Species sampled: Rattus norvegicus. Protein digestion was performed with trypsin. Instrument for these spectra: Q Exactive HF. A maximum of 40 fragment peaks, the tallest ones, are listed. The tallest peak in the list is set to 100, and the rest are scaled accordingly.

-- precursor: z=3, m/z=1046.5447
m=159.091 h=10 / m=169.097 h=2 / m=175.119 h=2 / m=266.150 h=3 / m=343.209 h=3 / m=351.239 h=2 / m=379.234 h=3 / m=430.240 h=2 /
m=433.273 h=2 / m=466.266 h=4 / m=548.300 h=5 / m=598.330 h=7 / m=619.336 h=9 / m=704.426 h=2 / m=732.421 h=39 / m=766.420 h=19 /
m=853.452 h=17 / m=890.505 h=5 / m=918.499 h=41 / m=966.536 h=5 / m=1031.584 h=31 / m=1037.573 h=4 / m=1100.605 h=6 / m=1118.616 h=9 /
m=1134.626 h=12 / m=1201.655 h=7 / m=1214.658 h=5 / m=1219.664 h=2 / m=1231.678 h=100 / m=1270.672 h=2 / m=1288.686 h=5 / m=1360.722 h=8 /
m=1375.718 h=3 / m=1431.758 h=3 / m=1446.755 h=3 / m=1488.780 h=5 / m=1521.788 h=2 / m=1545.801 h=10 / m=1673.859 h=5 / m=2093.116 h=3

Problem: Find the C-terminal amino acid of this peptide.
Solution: Arginine (R)

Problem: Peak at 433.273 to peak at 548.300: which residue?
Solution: The residue matching the gap of 115.027 is aspartate (D), residue mass 115.027.

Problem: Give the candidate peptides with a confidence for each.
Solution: (tmtpro)-QDALWISTSSAGAGGAEPPALSPAPASPAR (secure)

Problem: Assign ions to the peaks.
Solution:
  175.119 y1
  343.209 y3
  430.240 y4
  598.330 y6
  766.420 y8
  853.452 y9
  966.536 y10
  1037.573 y11
  1134.626 y12
  1231.678 y13
  1360.722 y14
  1431.758 y15
  1488.780 y16
  1545.801 y17
  1673.859 y19
  433.273 b1
  548.300 b2
  619.336 b3
  732.421 b4
  918.499 b5
  1031.584 b6
  1118.616 b7
  1219.664 b8
  1521.788 b12
  1214.658 y13-NH3
  1100.605 b7-H2O
  1201.655 b8-H2O
  1288.686 b9-H2O
  1375.718 b10-H2O
  1446.755 b11-H2O
  704.426 a4
  890.505 a5
  169.097 internal PA
  266.150 internal PPA
  379.234 internal PPAL
  466.266 internal PPALS
  159.091 imm W

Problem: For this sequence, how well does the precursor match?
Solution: Against the calculated m/z of 1046.5444, the error is +0.3 ppm.

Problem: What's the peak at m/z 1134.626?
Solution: Identity of m/z 1134.626: y12 - the last 12 residues (PALSPAPASPAR), charge 1+.

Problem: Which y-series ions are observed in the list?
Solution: y1, y3, y4, y6, y8, y9, y10, y11, y12, y13, y14, y15, y16, y17 and y19.

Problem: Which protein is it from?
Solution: Arf-GAP with GTPase, ANK repeat and PH domain-containing protein 2 (Agap2, Q8CGU4), residues 73 to 102.